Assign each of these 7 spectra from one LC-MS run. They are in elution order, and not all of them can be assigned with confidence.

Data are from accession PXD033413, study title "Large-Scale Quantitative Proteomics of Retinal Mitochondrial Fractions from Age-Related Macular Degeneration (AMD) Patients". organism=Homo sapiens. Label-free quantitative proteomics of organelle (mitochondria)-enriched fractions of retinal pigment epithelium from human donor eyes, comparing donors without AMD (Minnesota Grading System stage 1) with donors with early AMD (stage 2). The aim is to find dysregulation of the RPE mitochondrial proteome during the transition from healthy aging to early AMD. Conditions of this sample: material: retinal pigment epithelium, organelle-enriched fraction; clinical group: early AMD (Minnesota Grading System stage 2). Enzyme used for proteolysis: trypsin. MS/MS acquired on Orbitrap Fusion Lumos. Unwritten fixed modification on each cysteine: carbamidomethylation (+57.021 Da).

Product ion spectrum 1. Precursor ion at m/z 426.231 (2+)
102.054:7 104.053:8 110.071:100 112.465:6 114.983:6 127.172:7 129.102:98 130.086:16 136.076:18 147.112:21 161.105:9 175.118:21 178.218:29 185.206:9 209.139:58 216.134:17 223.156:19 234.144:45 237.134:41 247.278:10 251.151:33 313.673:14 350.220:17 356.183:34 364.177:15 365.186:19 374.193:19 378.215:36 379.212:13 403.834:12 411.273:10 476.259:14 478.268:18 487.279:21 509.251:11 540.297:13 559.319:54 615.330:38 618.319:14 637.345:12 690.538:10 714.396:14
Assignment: HVHLMSK, very high
PTMs: none | Molecular formula: C37H62N12O9S | Stretches of unproven order: none
Marked peaks:
102.054 7 ?
104.053 8 immonium M
110.071 100 immonium H
112.465 6 ?
114.983 6 ?
127.172 7 ?
129.102 98 y1-H2O
130.086 16 y1-NH3
136.076 18 ?
147.112 21 y1
161.105 9 ?
175.118 21 ?
178.218 29 ?
185.206 9 ?
209.139 58 a2
216.134 17 y2-H2O
223.156 19 internal HL-CO
234.144 45 y2
237.134 41 b2
247.278 10 ?
251.151 33 internal HL
313.673 14 ?
350.220 17 internal VHL
356.183 34 b3-H2O
364.177 15 ?
365.186 19 y3
374.193 19 b3
378.215 36 ?
379.212 13 ?
403.834 12 ?
411.273 10 ?
476.259 14 ?
478.268 18 y4
487.279 21 b4
509.251 11 ?
540.297 13 ?
559.319 54 ?
615.330 38 y5
618.319 14 b5
637.345 12 ?
690.538 10 ?
714.396 14 y6

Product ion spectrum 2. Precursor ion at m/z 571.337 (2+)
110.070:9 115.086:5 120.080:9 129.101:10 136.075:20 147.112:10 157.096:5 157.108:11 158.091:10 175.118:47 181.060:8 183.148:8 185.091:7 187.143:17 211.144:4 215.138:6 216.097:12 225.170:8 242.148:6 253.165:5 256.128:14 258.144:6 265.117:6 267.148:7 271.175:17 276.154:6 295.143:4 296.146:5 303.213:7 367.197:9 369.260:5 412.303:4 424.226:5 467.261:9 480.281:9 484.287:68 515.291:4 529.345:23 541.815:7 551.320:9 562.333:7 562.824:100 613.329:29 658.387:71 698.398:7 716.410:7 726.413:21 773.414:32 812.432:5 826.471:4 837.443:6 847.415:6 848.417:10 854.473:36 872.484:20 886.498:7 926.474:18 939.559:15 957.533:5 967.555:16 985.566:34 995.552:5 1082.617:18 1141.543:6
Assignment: RLVDELQLR, very high
PTMs: none | Molecular formula: C49H88N16O15 | Stretches of unproven order: none
Marked peaks:
110.070 9 ?
115.086 5 ?
120.080 9 ?
129.101 10 ?
136.075 20 ?
147.112 10 ?
157.096 5 ?
157.108 11 y1-H2O
158.091 10 y1-NH3
175.118 47 y1
181.060 8 ?
183.148 8 ?
185.091 7 ?
187.143 17 ?
211.144 4 ?
215.138 6 ?
216.097 12 ?
225.170 8 ?
242.148 6 internal LQ
253.165 5 b2-NH3
256.128 14 ?
258.144 6 ?
265.117 6 ?
267.148 7 ?
271.175 17 y2-NH3
276.154 6 ?
295.143 4 ?
296.146 5 ?
303.213 7 ?
367.197 9 ?
369.260 5 b3
412.303 4 ?
424.226 5 ?
467.261 9 b4-NH3
480.281 9 ?
484.287 68 b4
515.291 4 ?
529.345 23 y4
541.815 7 ?
551.320 9 ?
562.333 7 precursor-H2O++
562.824 100 precursor-NH3++
613.329 29 b5
658.387 71 y5
698.398 7 ?
716.410 7 ?
726.413 21 b6
773.414 32 y6
812.432 5 ?
826.471 4 a7
837.443 6 b7-NH3
847.415 6 ?
848.417 10 ?
854.473 36 b7
872.484 20 y7
886.498 7 ?
926.474 18 ?
939.559 15 a8
957.533 5 ?
967.555 16 b8
985.566 34 y8
995.552 5 ?
1082.617 18 ?
1141.543 6 ?

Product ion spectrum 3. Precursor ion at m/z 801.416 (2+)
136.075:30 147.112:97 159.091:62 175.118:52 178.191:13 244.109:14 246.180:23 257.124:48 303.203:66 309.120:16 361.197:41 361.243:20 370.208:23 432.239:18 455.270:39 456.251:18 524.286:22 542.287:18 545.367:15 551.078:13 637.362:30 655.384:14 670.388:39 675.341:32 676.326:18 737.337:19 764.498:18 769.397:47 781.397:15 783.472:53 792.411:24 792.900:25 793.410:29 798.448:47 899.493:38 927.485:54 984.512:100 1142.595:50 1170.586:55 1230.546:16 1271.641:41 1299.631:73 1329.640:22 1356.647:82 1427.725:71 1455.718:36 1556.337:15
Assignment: RGEITIQEGWEGVK, very high
PTMs: none | Molecular formula: C70H112N20O23 | Stretches of unproven order: R1-I4, T5-I6
Marked peaks:
136.075 30 ?
147.112 97 y1
159.091 62 immonium W
175.118 52 ?
178.191 13 ?
244.109 14 internal GW
246.180 23 y2
257.124 48 ?
303.203 66 y3
309.120 16 ?
361.197 41 ?
361.243 20 ?
370.208 23 ?
432.239 18 y4
455.270 39 ?
456.251 18 b4
524.286 22 ?
542.287 18 ?
545.367 15 ?
551.078 13 ?
637.362 30 ?
655.384 14 ?
670.388 39 b6
675.341 32 y6
676.326 18 ?
737.337 19 ?
764.498 18 ?
769.397 47 ?
781.397 15 ?
783.472 53 ?
792.411 24 precursor-H2O++
792.900 25 precursor-NH3++
793.410 29 ?
798.448 47 b7
899.493 38 a8
927.485 54 b8
984.512 100 b9
1142.595 50 a10
1170.586 55 b10
1230.546 16 ?
1271.641 41 a11
1299.631 73 b11
1329.640 22 ?
1356.647 82 b12
1427.725 71 y13-H2O
1455.718 36 b13
1556.337 15 ?

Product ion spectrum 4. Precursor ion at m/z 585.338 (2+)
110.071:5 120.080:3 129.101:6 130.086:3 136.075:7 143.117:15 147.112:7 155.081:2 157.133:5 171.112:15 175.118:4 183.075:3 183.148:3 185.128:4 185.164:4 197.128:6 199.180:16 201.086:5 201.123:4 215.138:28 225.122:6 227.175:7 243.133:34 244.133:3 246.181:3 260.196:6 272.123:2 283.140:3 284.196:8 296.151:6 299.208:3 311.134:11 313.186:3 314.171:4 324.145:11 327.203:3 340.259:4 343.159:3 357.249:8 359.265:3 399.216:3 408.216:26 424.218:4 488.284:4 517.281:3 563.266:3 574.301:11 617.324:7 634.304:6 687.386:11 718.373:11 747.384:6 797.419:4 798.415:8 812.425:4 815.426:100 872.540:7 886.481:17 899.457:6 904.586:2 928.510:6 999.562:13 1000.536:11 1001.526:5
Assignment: AVLAQLGCPIK, very high
PTMs: only the fixed ones | Molecular formula: C52H92N14O14S | Stretches of unproven order: A1-V2, A4-Q5
Marked peaks:
110.071 5 ?
120.080 3 ?
129.101 6 y1-H2O
130.086 3 y1-NH3
136.075 7 ?
143.117 15 a2
147.112 7 y1
155.081 2 ?
157.133 5 ?
171.112 15 b2
175.118 4 ?
183.075 3 ?
183.148 3 ?
185.128 4 ?
185.164 4 ?
197.128 6 ?
199.180 16 ?
201.086 5 ?
201.123 4 ?
215.138 28 ?
225.122 6 ?
227.175 7 ?
243.133 34 ?
244.133 3 ?
246.181 3 ?
260.196 6 y2
272.123 2 ?
283.140 3 ?
284.196 8 b3
296.151 6 ?
299.208 3 ?
311.134 11 ?
313.186 3 internal LAQ
314.171 4 ?
324.145 11 ?
327.203 3 ?
340.259 4 ?
343.159 3 ?
357.249 8 y3
359.265 3 ?
399.216 3 ?
408.216 26 ?
424.218 4 ?
488.284 4 ?
517.281 3 y4
563.266 3 ?
574.301 11 y5
617.324 7 ?
634.304 6 ?
687.386 11 y6
718.373 11 ?
747.384 6 ?
797.419 4 ?
798.415 8 y7-NH3
812.425 4 ?
815.426 100 ?
872.540 7 ?
886.481 17 y8
899.457 6 ?
904.586 2 ?
928.510 6 ?
999.562 13 y9
1000.536 11 ?
1001.526 5 ?
Probably co-isolated: ELIPTEEALR (2+, m/z 585.82): 175.118 y1; 243.133 b2; 488.284 y4; 617.324 y5; 718.373 y6; 815.426 y7; 928.510 y8

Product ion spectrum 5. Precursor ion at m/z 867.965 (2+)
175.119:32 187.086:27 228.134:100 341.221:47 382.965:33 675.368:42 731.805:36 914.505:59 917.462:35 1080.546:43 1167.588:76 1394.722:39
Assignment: INLNISYEINEVSVK, high
PTMs: none | Molecular formula: C77H127N19O26 | Stretches of unproven order: I1-N2, N4-I5, Y7-I9, N10-K15
Marked peaks:
175.119 32 ?
187.086 27 ?
228.134 100 b2
341.221 47 b3
382.965 33 ?
675.368 42 y6
731.805 36 ?
914.505 59 ?
917.462 35 ?
1080.546 43 y9
1167.588 76 y10
1394.722 39 y12

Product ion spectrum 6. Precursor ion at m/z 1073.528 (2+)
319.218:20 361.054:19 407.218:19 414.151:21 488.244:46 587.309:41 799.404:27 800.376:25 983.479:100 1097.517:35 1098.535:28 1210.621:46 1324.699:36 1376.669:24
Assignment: TGLSDAFMILNPSPDVPESR, high
PTMs: none | Molecular formula: C93H148N24O32S | Stretches of unproven order: T1-I9, P12-S13, P14-D15, P17-R20
Marked peaks:
319.218 20 ?
361.054 19 ?
407.218 19 ?
414.151 21 ?
488.244 46 y4
587.309 41 y5
799.404 27 y7
800.376 25 ?
983.479 100 y9
1097.517 35 y10
1098.535 28 ?
1210.621 46 y11
1324.699 36 ?
1376.669 24 ?

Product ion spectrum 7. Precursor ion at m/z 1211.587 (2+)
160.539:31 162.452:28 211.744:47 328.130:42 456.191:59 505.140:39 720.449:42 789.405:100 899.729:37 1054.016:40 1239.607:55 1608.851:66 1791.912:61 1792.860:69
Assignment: CLAQASPSPSIAWTYPLSMWR, low
Marked peaks:
160.539 31 ?
162.452 28 ?
211.744 47 ?
328.130 42 ?
456.191 59 b4-NH3
505.140 39 ?
720.449 42 ?
789.405 100 y6
899.729 37 ?
1054.016 40 ?
1239.607 55 y9
1608.851 66 ?
1791.912 61 y15
1792.860 69 ?